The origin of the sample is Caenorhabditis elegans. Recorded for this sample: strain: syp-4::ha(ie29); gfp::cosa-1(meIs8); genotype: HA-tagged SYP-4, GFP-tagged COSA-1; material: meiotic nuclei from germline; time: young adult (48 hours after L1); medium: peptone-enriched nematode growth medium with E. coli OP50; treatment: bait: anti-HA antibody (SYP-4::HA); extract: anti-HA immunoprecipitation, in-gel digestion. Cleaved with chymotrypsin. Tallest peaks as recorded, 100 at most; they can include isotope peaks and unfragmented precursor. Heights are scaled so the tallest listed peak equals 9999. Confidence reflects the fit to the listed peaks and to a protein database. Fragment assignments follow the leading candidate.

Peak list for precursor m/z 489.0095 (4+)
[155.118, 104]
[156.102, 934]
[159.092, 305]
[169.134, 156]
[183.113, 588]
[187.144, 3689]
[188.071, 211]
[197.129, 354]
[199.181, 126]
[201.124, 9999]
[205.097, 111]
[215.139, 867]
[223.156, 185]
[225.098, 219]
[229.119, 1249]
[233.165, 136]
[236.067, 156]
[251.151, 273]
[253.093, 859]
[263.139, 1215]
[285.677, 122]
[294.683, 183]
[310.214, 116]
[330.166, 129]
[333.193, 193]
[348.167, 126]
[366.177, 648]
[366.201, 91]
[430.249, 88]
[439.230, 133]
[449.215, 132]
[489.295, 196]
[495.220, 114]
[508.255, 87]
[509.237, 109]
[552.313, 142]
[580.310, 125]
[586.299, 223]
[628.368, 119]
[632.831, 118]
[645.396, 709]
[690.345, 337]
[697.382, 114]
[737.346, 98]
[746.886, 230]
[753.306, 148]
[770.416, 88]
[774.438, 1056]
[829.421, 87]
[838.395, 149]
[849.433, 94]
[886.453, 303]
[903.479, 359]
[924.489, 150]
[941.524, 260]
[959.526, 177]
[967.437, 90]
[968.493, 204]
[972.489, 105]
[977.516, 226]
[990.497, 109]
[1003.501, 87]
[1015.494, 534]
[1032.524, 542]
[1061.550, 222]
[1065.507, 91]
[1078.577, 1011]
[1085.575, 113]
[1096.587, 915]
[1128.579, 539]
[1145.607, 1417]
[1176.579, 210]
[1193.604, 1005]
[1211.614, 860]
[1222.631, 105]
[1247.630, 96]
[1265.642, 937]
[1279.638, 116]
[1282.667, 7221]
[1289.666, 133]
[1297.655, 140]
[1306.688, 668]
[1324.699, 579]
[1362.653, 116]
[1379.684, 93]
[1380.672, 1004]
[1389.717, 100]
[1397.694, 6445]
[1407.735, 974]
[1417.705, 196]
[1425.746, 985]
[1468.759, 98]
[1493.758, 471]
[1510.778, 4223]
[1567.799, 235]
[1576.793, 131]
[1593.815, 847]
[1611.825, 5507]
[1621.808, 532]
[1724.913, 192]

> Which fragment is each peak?
159.092 → Imm-W
187.144 → internal IT-CO
197.129 → internal IT-H2O
201.124 → a2
205.097 → y1
215.139 → internal IT
223.156 → internal HL-CO
225.098 → internal DH-CO
229.119 → b2
251.151 → internal HL
253.093 → internal DH
330.166 → internal TID
333.193 → y2
366.177 → internal IDH
495.220 → internal DHLE
508.255 → y7-NH3^2+
509.237 → internal HLEE
628.368 → y4-NH3
632.831 → y9-H2O^2+
645.396 → y4
690.345 → y10-H2O^2+
746.886 → y11-H2O^2+
774.438 → y5
886.453 → y6-NH3
903.479 → y6
1015.494 → y7-NH3
1032.524 → y7
1128.579 → y8-NH3
1145.607 → y8
1265.642 → y9-NH3
1282.667 → y9
1379.684 → y10-H2O
1380.672 → y10-NH3
1397.694 → y10
1493.758 → y11-NH3
1510.778 → y11
1593.815 → y12-H2O
1611.825 → y12
1724.913 → y13

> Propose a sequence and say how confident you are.
DIITIDHLEEERRKW (0.99)

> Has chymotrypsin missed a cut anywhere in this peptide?
1 missed, following L8.

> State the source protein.
Ribonuclease P protein subunit p30 (CELE_H35B03.2, V6CJB4), residues 188 to 202.

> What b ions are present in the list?
b2.